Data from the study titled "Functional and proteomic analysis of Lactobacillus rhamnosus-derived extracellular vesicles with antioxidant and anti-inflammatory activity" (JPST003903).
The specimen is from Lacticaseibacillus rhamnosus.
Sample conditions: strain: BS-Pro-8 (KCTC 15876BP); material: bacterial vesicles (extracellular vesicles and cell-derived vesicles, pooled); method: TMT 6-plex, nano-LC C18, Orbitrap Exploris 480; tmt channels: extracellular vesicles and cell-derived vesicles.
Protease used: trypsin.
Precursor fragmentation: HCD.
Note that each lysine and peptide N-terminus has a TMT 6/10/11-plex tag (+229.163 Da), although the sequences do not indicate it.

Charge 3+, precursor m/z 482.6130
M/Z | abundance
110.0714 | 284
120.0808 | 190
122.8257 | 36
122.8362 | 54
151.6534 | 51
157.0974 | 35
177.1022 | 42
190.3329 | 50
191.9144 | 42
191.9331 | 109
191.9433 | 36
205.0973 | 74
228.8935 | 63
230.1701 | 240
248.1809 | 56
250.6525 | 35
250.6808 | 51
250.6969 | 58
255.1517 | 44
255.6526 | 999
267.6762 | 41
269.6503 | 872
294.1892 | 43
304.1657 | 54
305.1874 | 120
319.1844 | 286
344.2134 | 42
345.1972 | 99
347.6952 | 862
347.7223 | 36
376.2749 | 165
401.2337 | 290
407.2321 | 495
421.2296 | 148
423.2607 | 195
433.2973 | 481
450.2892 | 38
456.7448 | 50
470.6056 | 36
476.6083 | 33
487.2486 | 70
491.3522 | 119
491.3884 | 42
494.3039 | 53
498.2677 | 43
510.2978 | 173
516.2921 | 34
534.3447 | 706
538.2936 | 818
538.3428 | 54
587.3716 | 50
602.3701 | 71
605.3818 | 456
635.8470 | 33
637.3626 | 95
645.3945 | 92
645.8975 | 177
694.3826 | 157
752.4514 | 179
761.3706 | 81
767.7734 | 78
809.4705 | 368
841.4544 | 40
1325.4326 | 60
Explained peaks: y1 +K = 376.2749 | y2 +G = 433.2973 | y3 +T = 534.3447 | y3^2+ = 267.6762 | y4 +A = 605.3818 | y5 +F = 752.4514 | y6 +G = 809.4705 | b1 +N = 344.2134 | b2 +G = 401.2337 | b3 +H = 538.2936 | b3^2+ = 269.6503 | b4 +V = 637.3626 | b4^2+ = 319.1844 | b5 +G = 694.3826 | b5^2+ = 347.6952 | b6 +F = 841.4544 | b6^2+ = 421.2296 | b7^2+ +A = 456.7448 | y4-H2O = 587.3716 | y4-H2O^2+ = 294.1892 | b8-H2O^2+ = 498.2677 | a3 = 510.2978 | p-H2O^3+ = 476.6083 | int VG = 157.0974 | int GF-CO = 177.1022 | int GF = 205.0973 | int VGF = 304.1657 | imm(H) = 110.0714 | imm(F) = 120.0808 | whole tag = 230.1701
First choice: NGHVGFATGK, 0.99
Mods: only the fixed ones
Molecular formula: C59[13C]8H106N16[15N]2O17
Calculated mass: 1444.8192 Da
Precursor mass error: -1.4 ppm
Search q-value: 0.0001
Organism: Lacticaseibacillus rhamnosus
Neutral mass: 1444.817 Da